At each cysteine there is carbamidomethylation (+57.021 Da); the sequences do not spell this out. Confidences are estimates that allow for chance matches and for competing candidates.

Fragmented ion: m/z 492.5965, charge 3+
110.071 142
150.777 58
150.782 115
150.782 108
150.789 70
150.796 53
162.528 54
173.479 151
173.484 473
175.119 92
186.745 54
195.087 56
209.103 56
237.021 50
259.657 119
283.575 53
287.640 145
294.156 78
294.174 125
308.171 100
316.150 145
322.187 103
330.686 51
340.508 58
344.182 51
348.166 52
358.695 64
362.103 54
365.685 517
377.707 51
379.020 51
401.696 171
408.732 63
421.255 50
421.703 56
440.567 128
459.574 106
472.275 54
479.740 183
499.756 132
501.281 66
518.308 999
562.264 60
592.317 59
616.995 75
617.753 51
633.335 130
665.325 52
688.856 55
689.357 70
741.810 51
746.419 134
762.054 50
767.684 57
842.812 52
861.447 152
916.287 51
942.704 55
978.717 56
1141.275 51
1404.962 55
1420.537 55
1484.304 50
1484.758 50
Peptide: VGHALHDLDPVFR
Certainty: 0.99
Chemical formula: C67H102N20O18; Precursor error: -0.3 ppm; Explained intensity: 51%; Bonds covered: 11 of 12; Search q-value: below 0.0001; From protein: Phytanoyl-CoA dioxygenase (CHLRE_16g673281v5, A8J3C7); Position in protein: 111-123; Species: Chlamydomonas reinhardtii; Neutral mass: 1474.768 Da
Fragment matches: 175.119 y1, 322.187 y2, 421.255 y3, 518.308 y4, 259.657 y4^2, 633.335 y5, 746.419 y6, 861.447 y7, 499.756 y8^2, 440.567 y11^3, 688.856 y12^2, 459.574 y12^3, 294.156 b3, 308.171 b6^2, 365.685 b7^2, 479.740 b9^2, 501.281 y4-17, 195.087 int. GH, 209.103 int. HA, 110.071 imm. H, 689.357 y12^2 iso1

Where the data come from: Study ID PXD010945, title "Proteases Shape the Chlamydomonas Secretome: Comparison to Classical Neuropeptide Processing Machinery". The sample was taken from Chlamydomonas reinhardtii. Experimental condition: material: soluble secretome of mating gametes; extract: SDS-PAGE gel slice, tryptic digest. Proteolytic enzyme: trypsin. Spectra from Orbitrap Fusion, fragmentation method HCD.